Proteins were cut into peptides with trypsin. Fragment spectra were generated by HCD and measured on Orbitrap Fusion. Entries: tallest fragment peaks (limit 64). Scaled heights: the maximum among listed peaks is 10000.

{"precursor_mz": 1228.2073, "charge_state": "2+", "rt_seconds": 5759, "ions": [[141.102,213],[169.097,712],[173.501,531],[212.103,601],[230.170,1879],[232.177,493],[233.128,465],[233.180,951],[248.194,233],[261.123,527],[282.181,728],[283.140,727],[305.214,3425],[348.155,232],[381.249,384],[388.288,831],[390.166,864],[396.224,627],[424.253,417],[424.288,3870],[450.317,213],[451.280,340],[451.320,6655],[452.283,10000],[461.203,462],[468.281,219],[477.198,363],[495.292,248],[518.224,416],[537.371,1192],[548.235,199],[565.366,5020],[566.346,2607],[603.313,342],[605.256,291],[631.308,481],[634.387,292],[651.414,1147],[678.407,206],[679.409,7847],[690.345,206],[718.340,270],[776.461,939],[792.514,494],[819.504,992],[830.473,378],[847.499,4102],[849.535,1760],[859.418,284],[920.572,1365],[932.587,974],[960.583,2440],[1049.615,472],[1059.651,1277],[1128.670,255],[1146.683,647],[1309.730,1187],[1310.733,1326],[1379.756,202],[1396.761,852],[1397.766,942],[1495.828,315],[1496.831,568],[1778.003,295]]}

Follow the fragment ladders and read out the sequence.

In neutral form, the 2+ precursor at m/z 1228.2073 has a mass of 2454.400 Da.

y series, C-terminal residue first, counted from water plus a proton (19.018):
y1 451.320: +432.302 = K(+304.21)
y2 566.346: +115.026 = D
y4 792.514: +226.168 = a mass that would fit L/I + L/I
y5 849.535: +57.021 = G
y6 920.572: +71.037 = A
y7 1049.615: +129.043 = E
y9 1309.730: +260.115 = a gap, perhaps L/I + M(+15.99), or P + Y
y10 1396.761: +87.031 = S
y11 1495.828: +99.067 = V
From the final y ion to the full peptide (MH+): 959.58 = an unread stretch

b series, read from the N-terminus, starting from a proton (1.007):
b1 452.283: +451.276 = F with the terminal +304.21
b2 565.366: +113.083 = L/I
b3 679.409: +114.043 = N
b4 776.461: +97.052 = P
b5 847.499: +71.038 = A
b6 960.583: +113.084 = L/I
b7 1059.651: +99.068 = V
b8 1146.683: +87.032 = S

So far the sequence reads (tmtpro)-FLNPALVS(260.115 Da)EAG(226.168 Da)DK(tmtpro), with masses in place of the unread parts. L is written for L/I.

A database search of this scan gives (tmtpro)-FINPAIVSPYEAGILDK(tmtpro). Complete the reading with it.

PY accounts for the 260.115 gap (calc. 260.116).
IL accounts for the 226.168 gap (calc. 226.168).
Its calculated mass is 2454.402 Da, and the precursor gives 2454.400.

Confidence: very high
Labelled peaks: int PA-CO 141.102 | int PA 169.097 | int NP 212.103 | int PY-CO 233.128 | int PY 261.123 | int PAI 282.181 | int NPA 283.140 | whole tag 305.214 | int SPY 348.155 | int PAIV 381.249 | int PYE 390.166 | int INPA 396.224 | a1 424.288 | y1 451.320 | b1 452.283 | int PYEA 461.203 | int PAIVS 468.281 | int SPYE 477.198 | int PYEAG 518.224 | a2 537.371 | b2 565.366 | y2 566.346 | int PYEAGI 631.308 | a3 651.414 | b3 679.409 | b4 776.461 | y4 792.514 | a5 819.504 | b5-NH3 830.473 | b5 847.499 | y5 849.535 | y6 920.572 | a6 932.587 | b6 960.583 | y7 1049.615 | b7 1059.651 | b8-H2O 1128.670 | b8 1146.683 | y9 1309.730 | y9 iso1 1310.733 | y10 1396.761 | y10 iso1 1397.766 | y11 1495.828 | y11 iso1 1496.831